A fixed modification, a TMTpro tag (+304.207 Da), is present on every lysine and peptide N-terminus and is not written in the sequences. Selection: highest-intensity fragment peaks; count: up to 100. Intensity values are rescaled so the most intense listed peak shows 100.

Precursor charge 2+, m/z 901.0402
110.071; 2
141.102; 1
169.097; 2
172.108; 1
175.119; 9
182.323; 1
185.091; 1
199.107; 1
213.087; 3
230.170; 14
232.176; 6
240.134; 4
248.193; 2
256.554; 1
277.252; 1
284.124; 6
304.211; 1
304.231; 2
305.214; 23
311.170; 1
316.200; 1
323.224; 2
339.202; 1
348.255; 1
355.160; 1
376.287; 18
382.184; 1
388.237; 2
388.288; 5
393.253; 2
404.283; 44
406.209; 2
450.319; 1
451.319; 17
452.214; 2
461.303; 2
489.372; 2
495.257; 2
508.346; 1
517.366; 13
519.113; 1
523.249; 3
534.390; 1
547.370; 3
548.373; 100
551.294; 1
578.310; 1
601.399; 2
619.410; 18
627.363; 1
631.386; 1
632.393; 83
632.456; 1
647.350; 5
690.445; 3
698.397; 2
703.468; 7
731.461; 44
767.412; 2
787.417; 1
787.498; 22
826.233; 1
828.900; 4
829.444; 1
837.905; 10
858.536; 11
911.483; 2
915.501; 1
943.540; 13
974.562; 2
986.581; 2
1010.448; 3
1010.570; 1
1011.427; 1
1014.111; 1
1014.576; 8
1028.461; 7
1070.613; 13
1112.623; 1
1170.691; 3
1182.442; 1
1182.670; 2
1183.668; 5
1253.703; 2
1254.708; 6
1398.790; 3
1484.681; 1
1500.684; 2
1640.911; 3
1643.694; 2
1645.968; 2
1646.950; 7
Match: VIDVPDAPAAPK, very strong
Elemental formula: C70[13C]14H139N15[15N]4O23; Precursor mass error: +0.9 ppm; Intensity explained: 75%; Bonds covered: 10 of 11; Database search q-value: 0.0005; From protein: Myosin-binding protein C, cardiac-type (Mybpc3, O70468); Position in protein: 764-775; Neutral mass: 1800.066 Da
Peak assignments:
141.102 → internal AP-CO
169.097 → internal AP
185.091 → internal PD-CO
213.087 → internal PD
240.134 → internal APA
284.124 → internal PDA
305.214 → intact tag
311.170 → internal APAA
355.160 → internal DAPA
376.287 → a1
404.283 → b1
451.319 → y1
452.214 → internal PDAPA
489.372 → a2
517.366 → b2
523.249 → internal PDAPAA
548.373 → y2
601.399 → y3-H2O
619.410 → y3
632.393 → b3
690.445 → y4
703.468 → a4
731.461 → b4
787.498 → y5
858.536 → y6
943.540 → b6
986.581 → a7
1014.576 → b7
1070.613 → y8
1182.670 → b9
1253.703 → b10

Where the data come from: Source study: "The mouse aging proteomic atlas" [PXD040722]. Material from Mus musculus was analysed. Experimental condition: strain: C57BL/6J; genotype: wild type; mixed in run: ages 6, 15, 24 and 30 months. Digestion was done with trypsin. Spectra from Orbitrap Fusion Lumos.